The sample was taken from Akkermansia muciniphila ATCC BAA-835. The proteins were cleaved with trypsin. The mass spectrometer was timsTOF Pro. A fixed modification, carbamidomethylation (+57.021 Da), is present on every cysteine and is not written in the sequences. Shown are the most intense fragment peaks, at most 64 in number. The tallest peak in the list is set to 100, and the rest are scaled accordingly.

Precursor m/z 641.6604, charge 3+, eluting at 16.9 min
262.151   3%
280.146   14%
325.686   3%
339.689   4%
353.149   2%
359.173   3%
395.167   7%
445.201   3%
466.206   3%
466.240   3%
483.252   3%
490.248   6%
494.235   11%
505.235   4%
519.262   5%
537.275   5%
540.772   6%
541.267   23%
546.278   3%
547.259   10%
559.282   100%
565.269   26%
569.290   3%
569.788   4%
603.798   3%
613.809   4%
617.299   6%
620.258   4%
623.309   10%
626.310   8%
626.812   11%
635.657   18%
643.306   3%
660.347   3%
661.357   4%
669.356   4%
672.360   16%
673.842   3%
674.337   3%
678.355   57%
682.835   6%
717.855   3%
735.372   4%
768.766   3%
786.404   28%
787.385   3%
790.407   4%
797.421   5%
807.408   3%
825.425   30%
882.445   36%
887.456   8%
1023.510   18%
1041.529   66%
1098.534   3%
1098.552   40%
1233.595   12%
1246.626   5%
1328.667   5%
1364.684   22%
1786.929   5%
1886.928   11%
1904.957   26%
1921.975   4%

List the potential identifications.
1. EHGAVAIFGPGTNIPEASR, very high

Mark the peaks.
262.151 y2 | 559.282 y5 | 280.146 y5(2+) | 672.360 y6 | 786.404 y7 | 887.456 y8 | 1041.529 y10 | 1098.552 y11 | 623.309 y12(2+) | 395.167 b4 | 494.235 b5 | 565.269 b6 | 678.355 b7 | 339.689 b7(2+) | 825.425 b8 | 882.445 b9 | 490.248 b10(2+) | 569.290 b12(2+) | 626.310 b13(2+) | 1364.684 b14 | 445.201 y4-NH3 | 541.267 y5-H2O | 1023.510 y10-H2O | 540.772 y11-H2O(2+) | 547.259 b6-H2O | 660.347 b7-H2O | 807.408 b8-H2O | 1233.595 b13-H2O | 617.299 b13-H2O(2+) | 673.842 b14-H2O(2+) | 674.337 b14-NH3(2+) | 787.385 b16-NH3(2+) | 466.240 a5 | 537.275 a6 | 635.657 precursor-H2O(3+) | 359.173 internal FGPG | 483.252 internal PGTNI | 626.812 b13(2+)+i